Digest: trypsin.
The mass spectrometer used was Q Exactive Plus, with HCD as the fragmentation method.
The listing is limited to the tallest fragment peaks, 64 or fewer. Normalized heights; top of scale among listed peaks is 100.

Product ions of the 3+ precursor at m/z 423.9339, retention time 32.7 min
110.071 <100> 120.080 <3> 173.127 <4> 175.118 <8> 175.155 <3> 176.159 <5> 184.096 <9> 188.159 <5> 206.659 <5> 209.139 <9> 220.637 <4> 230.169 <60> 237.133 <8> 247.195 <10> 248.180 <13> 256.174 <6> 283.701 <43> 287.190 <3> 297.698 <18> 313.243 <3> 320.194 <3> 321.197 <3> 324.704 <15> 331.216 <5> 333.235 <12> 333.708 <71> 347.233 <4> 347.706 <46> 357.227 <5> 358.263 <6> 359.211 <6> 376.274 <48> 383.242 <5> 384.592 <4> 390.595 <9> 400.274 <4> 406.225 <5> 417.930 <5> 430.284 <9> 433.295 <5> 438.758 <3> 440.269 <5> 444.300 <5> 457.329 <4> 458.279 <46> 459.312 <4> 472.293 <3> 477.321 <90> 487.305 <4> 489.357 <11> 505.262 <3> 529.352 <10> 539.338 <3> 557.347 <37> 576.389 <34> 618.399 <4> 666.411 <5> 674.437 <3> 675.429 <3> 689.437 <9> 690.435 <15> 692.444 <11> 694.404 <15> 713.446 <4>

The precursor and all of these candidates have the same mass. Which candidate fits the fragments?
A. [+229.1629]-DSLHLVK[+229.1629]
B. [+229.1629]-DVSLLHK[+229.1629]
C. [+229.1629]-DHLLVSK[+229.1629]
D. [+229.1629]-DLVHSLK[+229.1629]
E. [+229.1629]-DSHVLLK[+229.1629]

(D)

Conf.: 99%
What each peak is:
  110.071 immonium H
  230.169 whole tag
  376.274 y1
  458.279 b2
  347.706 b4^2+
  557.347 b3
  576.389 y3
  694.404 b4
  489.357 y2
  529.352 a3
  209.139 internal VH-CO
  430.284 a2
  237.133 internal VH
  358.263 y1-H2O
  417.930 parent-H2O^3+
  440.269 b2-H2O
  357.227 y4^2+
  666.411 a4
  713.446 y4
  539.338 b3-H2O
  438.758 b6-H2O^2+